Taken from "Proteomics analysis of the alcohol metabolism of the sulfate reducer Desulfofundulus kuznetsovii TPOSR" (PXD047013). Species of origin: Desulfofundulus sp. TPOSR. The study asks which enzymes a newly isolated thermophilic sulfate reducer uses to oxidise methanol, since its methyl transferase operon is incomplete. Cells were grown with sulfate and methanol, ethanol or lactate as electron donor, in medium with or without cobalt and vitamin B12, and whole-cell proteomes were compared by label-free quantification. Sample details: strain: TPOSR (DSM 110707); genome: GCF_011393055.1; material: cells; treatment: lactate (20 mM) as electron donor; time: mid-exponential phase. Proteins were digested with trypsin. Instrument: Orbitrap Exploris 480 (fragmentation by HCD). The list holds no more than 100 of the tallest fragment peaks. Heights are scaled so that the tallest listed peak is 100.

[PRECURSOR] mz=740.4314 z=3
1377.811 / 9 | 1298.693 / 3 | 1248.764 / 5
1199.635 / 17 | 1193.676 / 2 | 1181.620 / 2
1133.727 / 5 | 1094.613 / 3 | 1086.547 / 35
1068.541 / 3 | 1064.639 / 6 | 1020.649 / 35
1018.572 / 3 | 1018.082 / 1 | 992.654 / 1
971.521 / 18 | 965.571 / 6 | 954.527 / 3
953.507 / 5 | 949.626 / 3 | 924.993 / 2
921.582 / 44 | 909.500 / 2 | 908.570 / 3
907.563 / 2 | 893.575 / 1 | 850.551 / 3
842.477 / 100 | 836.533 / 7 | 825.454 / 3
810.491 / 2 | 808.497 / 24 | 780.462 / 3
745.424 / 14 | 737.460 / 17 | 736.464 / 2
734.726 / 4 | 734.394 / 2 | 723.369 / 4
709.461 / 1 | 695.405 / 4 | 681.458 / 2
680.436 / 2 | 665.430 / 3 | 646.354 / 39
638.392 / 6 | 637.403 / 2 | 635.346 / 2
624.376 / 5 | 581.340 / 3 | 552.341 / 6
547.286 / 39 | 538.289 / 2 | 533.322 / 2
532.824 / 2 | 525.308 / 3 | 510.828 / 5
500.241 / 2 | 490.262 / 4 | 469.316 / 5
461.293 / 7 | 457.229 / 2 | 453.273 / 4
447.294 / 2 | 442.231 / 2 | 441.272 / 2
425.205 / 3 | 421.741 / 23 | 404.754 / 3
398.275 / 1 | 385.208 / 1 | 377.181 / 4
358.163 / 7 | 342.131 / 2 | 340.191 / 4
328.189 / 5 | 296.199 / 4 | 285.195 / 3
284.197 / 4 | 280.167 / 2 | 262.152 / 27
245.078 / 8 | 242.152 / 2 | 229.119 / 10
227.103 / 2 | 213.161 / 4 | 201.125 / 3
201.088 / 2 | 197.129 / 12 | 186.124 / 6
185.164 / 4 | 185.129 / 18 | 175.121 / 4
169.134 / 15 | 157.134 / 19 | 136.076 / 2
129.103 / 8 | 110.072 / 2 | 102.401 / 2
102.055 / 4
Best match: ALVGKPELLVLDEPVVGLDSR, near certain, 99%
PTMs: none
Chemical formula: C100H171N25O31
Calculated monoisotopic mass: 2218.2573 Da
Explained intensity: 82%
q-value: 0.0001
Protein: Zinc transport system ATP-binding protein (SAMN02745219_02044, A0A1M6HM02)
Observed mass: 2218.272 Da
Ion assignments:
ion	m/z
immonium E	102.055
a2	157.134
internal PV-CO	169.134
y1	175.121
b2	185.129
internal LV-CO	185.164
internal GK	186.124
internal PV	197.129
internal LD-CO	201.125
internal LV	213.161
internal PE	227.103
internal LD	229.119
internal DE	245.078
y2	262.152
b3	284.197
internal VGK	285.195
internal PVV	296.199
internal VLD	328.189
internal PEL	340.191
internal DEP	342.131
internal LDE	358.163
y3	377.181
internal VGLD	385.208
internal LVGK	398.275
b8²⁺	404.754
y8²⁺	421.741
internal LVLD	441.272
internal PELL	453.273
internal VLDE	457.229
b9²⁺	461.293
b5	469.316
y4	490.262
b10²⁺	510.828
y5	547.286
internal PELLV	552.341
y6	646.354
internal PELLVL	665.430
b7	695.405
y7	745.424
b8	808.497
y8-NH3	825.454
y8	842.477
b9	921.582
y9-H2O	953.507
y9	971.521
a10	992.654
y19²⁺	1018.082
b10	1020.649
y10-H2O	1068.541
y10	1086.547
b11	1133.727
y11-H2O	1181.620
y11	1199.635
b12	1248.764
y12	1298.693
b13	1377.811